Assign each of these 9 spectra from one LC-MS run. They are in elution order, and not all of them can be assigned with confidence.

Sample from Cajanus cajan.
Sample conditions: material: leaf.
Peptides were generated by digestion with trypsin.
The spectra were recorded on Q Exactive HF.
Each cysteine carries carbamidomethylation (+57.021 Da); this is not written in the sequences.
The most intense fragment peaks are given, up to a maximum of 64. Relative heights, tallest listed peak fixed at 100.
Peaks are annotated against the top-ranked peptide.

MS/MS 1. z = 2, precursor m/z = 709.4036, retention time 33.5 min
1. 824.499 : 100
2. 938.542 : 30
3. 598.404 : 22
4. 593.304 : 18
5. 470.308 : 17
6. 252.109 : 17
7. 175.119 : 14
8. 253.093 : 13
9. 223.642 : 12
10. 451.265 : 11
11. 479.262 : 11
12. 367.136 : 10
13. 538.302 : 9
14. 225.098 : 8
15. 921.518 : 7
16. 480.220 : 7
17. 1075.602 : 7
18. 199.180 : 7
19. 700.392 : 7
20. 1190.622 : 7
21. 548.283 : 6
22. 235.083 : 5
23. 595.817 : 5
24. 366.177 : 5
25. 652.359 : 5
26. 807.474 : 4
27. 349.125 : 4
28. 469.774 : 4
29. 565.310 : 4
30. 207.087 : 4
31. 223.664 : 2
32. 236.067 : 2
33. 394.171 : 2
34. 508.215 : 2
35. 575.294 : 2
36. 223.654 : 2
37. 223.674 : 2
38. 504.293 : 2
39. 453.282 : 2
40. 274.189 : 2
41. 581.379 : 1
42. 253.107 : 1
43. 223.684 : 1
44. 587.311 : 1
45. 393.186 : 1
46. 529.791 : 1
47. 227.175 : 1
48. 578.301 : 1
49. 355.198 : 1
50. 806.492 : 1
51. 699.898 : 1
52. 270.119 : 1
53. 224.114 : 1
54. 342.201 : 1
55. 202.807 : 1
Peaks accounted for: y7 at 824.499 | y8 at 938.542 | y5 at 598.404 | b5 at 593.304 | y4 at 470.308 | int. HN at 252.109 | y1 at 175.119 | int. DH at 253.093 | a4 at 451.265 | b4 at 479.262 | int. DHN at 367.136 | y9^2 at 538.302 | int. DH-CO at 225.098 | y8-NH3 at 921.518 | int. LDHN at 480.220 | y9 at 1075.602 | a2 at 199.180 | precursor-NH3^2 at 700.392 | y10 at 1190.622 | y10^2 at 595.817 | int. LDH at 366.177 | y11^2 at 652.359 | y7-NH3 at 807.474 | y8^2 at 469.774 | a5 at 565.310 | b5-H2O at 575.294 | y4-NH3 at 453.282 | y2 at 274.189 | y5-NH3 at 581.379 | y9-NH3^2 at 529.791 | b2 at 227.175 | int. PEK at 355.198 | y7-H2O at 806.492 | precursor-H2O^2 at 699.898 | int. HN-CO at 224.114 | b3 at 342.201
Possible peptides:
  ILDHNPEKPVVR as its M+1 isotope: confident, 99%
Share of listed intensity explained: 87% | Protein match: Alpha-1,4 glucan phosphorylase (KK1_015613, A0A151SZD7) | Position in protein: 433-444 | Taxon: Cajanus cajan | Neutral mass: 1416.793 Da (M+1 peak)

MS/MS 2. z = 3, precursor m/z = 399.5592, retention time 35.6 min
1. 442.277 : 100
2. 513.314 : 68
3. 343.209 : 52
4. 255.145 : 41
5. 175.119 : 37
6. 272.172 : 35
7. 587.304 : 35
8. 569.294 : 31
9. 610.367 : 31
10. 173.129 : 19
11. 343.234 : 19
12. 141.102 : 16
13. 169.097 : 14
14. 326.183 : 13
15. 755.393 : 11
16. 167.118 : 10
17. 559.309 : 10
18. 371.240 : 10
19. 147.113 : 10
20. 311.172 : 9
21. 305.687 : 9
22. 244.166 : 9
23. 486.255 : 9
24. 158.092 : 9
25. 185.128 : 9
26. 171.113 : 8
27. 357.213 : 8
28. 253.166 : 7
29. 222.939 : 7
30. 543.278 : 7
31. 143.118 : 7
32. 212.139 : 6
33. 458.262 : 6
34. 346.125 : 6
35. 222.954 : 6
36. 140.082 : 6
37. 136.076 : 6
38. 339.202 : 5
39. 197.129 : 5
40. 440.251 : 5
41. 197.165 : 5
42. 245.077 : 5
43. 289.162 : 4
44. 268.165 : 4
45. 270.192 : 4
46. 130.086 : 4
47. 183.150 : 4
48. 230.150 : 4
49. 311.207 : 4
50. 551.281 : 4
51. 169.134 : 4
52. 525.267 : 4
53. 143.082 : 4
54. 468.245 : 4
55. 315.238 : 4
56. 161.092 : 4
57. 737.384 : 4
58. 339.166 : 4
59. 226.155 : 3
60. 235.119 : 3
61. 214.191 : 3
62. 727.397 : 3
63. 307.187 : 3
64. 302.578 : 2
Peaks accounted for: nothing assigned
Possible peptides: no reliable match
Neutral mass: 1195.656 Da

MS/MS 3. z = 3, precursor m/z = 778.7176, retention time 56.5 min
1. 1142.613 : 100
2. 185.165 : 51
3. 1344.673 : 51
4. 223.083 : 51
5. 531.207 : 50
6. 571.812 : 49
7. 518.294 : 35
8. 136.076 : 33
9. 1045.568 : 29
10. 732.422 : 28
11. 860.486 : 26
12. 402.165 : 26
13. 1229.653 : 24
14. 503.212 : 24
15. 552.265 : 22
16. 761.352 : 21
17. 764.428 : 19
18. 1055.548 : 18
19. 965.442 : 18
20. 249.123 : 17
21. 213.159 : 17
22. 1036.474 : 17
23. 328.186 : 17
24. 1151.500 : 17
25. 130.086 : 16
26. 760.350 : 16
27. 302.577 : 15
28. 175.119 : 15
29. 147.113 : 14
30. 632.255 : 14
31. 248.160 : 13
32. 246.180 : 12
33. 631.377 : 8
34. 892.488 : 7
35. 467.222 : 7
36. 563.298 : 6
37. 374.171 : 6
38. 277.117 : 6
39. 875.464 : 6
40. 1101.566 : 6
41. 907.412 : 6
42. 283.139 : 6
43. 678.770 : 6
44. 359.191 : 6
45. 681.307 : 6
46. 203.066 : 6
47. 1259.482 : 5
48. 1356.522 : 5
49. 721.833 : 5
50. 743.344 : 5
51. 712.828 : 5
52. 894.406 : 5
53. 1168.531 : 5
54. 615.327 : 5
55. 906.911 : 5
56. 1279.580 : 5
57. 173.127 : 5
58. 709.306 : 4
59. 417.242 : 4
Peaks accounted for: Y immonium at 136.076 | y7 at 764.428 | y9 at 1055.548 | b8 at 965.442 | a2 at 249.123 | b9 at 1036.474 | b10 at 1151.500 | y1-NH3 at 130.086 | y1 at 147.113 | y2 at 246.180 | y8 at 892.488 | b2 at 277.117 | y8-NH3 at 875.464 | b16^2 13C at 907.412 | b12^2 at 721.833 | b12-H2O^2 at 712.828 | b7 at 894.406 | b16^2 at 906.911
Possible peptides:
  FEQSMKE(me)AADKYQGANLYVK: possible, 40%
  FEQSMK(me)EAADKYQGANLYVK: possible, 40%
The peaks do not settle the modification site.
Neutral mass: 2333.131 Da

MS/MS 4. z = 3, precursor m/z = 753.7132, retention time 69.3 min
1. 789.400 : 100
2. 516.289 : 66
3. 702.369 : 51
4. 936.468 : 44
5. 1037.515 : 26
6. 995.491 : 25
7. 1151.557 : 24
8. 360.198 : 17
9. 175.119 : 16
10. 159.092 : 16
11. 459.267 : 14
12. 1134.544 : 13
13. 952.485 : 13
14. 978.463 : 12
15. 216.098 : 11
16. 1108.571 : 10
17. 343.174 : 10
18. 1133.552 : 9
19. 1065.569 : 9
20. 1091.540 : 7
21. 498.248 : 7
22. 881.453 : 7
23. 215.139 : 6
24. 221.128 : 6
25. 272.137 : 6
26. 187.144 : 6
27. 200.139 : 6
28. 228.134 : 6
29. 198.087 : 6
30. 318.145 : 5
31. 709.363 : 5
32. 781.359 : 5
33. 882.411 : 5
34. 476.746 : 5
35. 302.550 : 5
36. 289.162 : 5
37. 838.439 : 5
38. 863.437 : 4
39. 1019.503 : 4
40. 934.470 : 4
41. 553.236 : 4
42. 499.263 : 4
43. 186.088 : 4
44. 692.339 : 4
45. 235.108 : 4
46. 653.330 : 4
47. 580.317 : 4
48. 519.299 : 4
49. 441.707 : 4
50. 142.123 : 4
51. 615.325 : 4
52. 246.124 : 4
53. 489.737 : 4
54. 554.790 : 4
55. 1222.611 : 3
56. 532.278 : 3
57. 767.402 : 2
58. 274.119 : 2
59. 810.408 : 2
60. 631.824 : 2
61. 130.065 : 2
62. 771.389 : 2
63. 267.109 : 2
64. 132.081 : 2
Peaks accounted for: y7 at 789.400 | y5 at 516.289 | y6 at 702.369 | y8 at 936.468 | y9 at 1037.515 | b9 at 995.491 | y10 at 1151.557 | y3 at 360.198 | y1 at 175.119 | W immonium at 159.092 | y4 at 459.267 | b9-NH3 at 978.463 | int. NT at 216.098 | b10 at 1108.571 | y3-NH3 at 343.174 | y10-H2O at 1133.552 | b10-NH3 at 1091.540 | b9^2 at 498.248 | b8 at 881.453 | b2 at 215.139 | y2-NH3 at 272.137 | a2 at 187.144 | int. NI-CO at 200.139 | int. NI at 228.134 | int. NT-H2O at 198.087 | b6 at 709.363 | y2 at 289.162 | b8-H2O at 863.437 | y9-H2O at 1019.503 | y5-NH3 at 499.263 | int. AN at 186.088 | b6-NH3 at 692.339 | int. FS at 235.108 | b12-H2O^2 at 653.330 | b5 at 580.317 | int. SW-CO at 246.124 | b9-NH3^2 at 489.737 | b10^2 at 554.790 | b11 at 1222.611 | int. SW at 274.119 | b7 at 810.408 | y7-H2O at 771.389 | int. HE at 267.109
Possible peptides:
  LTGK(carb)HETANINTFSWGVANR: probable, 90%
Share of listed intensity explained: 84% | Protein match: Glutamine synthetase (KK1_005408, A0A151U0G8) | Position in protein: 352-371 | Taxon: Cajanus cajan | Neutral mass: 2258.118 Da

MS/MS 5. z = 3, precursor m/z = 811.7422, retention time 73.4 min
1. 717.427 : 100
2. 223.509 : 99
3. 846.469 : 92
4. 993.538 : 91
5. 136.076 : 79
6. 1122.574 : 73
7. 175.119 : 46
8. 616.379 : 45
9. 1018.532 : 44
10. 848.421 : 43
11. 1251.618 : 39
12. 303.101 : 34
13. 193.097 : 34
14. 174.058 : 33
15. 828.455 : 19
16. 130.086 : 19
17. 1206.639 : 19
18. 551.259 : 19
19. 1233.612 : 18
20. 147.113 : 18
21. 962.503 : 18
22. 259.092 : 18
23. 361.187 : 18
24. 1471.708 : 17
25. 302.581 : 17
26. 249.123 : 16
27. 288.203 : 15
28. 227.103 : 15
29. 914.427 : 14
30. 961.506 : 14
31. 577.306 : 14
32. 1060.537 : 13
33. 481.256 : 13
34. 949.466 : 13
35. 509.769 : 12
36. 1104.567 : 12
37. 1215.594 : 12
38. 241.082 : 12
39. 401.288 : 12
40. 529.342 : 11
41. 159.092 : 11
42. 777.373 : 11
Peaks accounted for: y6 at 717.427 | y7 at 846.469 | y8 at 993.538 | Y immonium at 136.076 | y9 at 1122.574 | y1 at 175.119 | y5 at 616.379 | b9 at 1018.532 | b7 at 848.421 | y10 at 1251.618 | y7-H2O at 828.455 | y10-H2O at 1233.612 | b8 13C at 962.503 | int. Q(deam)E at 259.092 | y12 at 1471.708 | y2 at 288.203 | int. PE at 227.103 | b8 at 961.506 | b8^2 at 481.256 | b9^2 at 509.769 | y9-H2O at 1104.567 | int. Q(deam)E-H2O at 241.082 | y3 at 401.288 | y4 at 529.342
Possible peptides:
  KIHENPELGYQ(deam)EFETSQLIR as its M+1 isotope: probable, 90%
Share of listed intensity explained: 68% | Protein match: IAA-amino acid hydrolase ILR1-like 4 (KK1_013758, A0A151SU81) | Position in protein: 54-73 | Taxon: Cajanus cajan | Neutral mass: 2432.205 Da (M+1 peak)

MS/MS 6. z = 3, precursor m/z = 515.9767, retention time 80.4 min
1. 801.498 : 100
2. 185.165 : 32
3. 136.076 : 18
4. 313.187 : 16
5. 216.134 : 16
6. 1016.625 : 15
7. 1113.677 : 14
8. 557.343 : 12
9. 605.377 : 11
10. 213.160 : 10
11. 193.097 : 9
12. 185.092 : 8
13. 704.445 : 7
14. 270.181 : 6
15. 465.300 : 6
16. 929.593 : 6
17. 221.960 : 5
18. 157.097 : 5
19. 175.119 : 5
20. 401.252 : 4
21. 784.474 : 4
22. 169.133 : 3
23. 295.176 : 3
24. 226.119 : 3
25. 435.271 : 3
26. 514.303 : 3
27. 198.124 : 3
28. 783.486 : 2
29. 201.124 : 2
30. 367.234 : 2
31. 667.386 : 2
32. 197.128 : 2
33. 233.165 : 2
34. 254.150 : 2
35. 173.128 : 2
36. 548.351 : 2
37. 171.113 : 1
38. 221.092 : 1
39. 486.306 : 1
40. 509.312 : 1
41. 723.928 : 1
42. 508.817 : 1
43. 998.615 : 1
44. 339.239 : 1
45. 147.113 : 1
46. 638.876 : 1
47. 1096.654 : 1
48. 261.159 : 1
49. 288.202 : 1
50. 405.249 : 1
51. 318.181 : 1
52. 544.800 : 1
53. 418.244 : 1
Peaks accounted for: y7 at 801.498 | a2 at 185.165 | Y immonium at 136.076 | int. PSK at 313.187 | int. SK at 216.134 | y9 at 1016.625 | y10 at 1113.677 | y10^2 at 557.343 | y5 at 605.377 | b2 at 213.160 | int. GY-CO at 193.097 | int. PS at 185.092 | y6 at 704.445 | b3 at 270.181 | y8^2 at 465.300 | y8 at 929.593 | int. VG at 157.097 | y1 at 175.119 | y7^2 at 401.252 | y7-NH3 at 784.474 | int. PV-CO at 169.133 | int. PSK-H2O at 295.176 | y3 at 435.271 | int. PVGLF at 514.303 | int. SK-H2O at 198.124 | int. PVGL at 367.234 | y12^2 at 667.386 | int. PV at 197.128 | int. LF-CO at 233.165 | int. PVG at 254.150 | y4 at 548.351 | int. LG at 171.113 | int. GY at 221.092 | y13^2 at 723.928 | y9^2 at 508.817 | y9-H2O at 998.615 | y11^2 at 638.876 | y10-NH3 at 1096.654 | int. LF at 261.159 | y2 at 288.202 | int. GLF at 318.181 | y3-NH3 at 418.244
Possible peptides:
  VLGYPSKPVGLFIR: confident, 99%
Share of listed intensity explained: 94% | Protein match: Uncharacterized protein (KK1_033808, A0A151RQ57) | Position in protein: 1367-1380 | Taxon: Cajanus cajan | Neutral mass: 1544.908 Da | Cleavage: one end was not made by the enzyme

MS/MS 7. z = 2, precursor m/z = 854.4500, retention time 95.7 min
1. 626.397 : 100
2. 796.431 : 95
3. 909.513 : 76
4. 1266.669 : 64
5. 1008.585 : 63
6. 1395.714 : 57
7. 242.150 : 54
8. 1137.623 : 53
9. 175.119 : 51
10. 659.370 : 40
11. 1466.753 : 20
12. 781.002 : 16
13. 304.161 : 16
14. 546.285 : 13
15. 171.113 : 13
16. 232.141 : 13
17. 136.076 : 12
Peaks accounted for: nothing assigned
Possible peptides: unidentified
Neutral mass: 1706.885 Da

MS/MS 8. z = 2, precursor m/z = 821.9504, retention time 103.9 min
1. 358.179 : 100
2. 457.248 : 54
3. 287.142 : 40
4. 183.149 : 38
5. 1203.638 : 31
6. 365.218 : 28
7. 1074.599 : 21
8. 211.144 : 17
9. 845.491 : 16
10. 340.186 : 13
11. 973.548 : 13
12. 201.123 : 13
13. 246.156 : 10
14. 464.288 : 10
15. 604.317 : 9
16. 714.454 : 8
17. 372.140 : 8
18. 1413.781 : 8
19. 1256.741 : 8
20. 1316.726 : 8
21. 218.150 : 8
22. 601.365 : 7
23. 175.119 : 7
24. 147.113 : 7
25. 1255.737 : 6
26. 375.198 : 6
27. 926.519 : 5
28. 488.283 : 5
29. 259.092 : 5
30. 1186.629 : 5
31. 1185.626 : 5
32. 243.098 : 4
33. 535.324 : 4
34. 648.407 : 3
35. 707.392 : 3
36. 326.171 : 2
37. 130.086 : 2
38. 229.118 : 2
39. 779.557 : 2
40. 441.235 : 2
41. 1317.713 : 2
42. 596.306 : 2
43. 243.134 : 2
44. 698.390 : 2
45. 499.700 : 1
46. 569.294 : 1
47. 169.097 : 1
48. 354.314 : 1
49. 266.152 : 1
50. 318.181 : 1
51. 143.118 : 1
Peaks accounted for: int. IP-CO at 183.149 | y10 at 1203.638 | y9 at 1074.599 | int. IP at 211.144 | y7 at 845.491 | int. PIE at 340.186 | y8 at 973.548 | a2 at 201.123 | y2 at 246.156 | y6 at 714.454 | y12 at 1413.781 | y11 at 1316.726 | y5 at 601.365 | y1 at 175.119 | y3 at 375.198 | y4 at 488.283 | y10-H2O 13C at 1186.629 | y10-H2O at 1185.626 | y12^2 at 707.392 | b3 at 326.171 | b2 at 229.118 | int. PIET at 441.235 | int. IE at 243.134 | y12-H2O^2 at 698.390 | int. PIETQ at 569.294
Possible peptides:
  DIPIETQMLLLEAR as its M+1 isotope: confident, 99%
Share of listed intensity explained: 44% | Protein match: galactinol--sucrose galactosyltransferase (KK1_017352, A0A151T700) | Position in protein: 85-98 | Taxon: Cajanus cajan | Neutral mass: 1641.886 Da (M+1 peak)

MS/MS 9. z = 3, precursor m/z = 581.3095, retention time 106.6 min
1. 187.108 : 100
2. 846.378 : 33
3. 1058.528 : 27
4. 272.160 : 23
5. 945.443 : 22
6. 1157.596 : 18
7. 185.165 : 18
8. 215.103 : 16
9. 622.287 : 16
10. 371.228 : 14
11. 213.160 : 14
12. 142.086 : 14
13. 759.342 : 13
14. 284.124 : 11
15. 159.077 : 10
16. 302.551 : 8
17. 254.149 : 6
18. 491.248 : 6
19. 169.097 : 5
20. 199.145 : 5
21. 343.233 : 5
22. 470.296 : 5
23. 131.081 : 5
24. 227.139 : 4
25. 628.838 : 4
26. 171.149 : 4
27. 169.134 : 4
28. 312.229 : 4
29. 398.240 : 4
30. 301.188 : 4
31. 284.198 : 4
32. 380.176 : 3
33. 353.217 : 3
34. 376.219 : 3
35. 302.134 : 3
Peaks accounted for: a2 at 187.108 | y7 at 846.378 | y9 at 1058.528 | int. SAL at 272.160 | y8 at 945.443 | y10 at 1157.596 | int. LV-CO at 185.165 | b2 at 215.103 | y5 at 622.287 | int. VSAL at 371.228 | int. LV at 213.160 | y6 at 759.342 | b3-H2O at 284.124 | int. SA at 159.077 | int. SAL-H2O at 254.149 | y4 at 491.248 | int. VV at 199.145 | int. SA-CO at 131.081 | y11^2 at 628.838 | int. VV-CO at 171.149 | int. LVV at 312.229 | int. ALV at 284.198 | y6^2 at 380.176 | y3 at 376.219 | b3 at 302.134
Possible peptides:
  DVSALVVLVSHMDQTK: confident, 99%
Share of listed intensity explained: 87% | Protein match: D-tagatose-1,6-bisphosphate aldolase subunit gatY (KK1_011726, A0A151TEK4) | Position in protein: 2-17 | Taxon: Cajanus cajan | Neutral mass: 1740.907 Da | Cleavage: one end was not made by the enzyme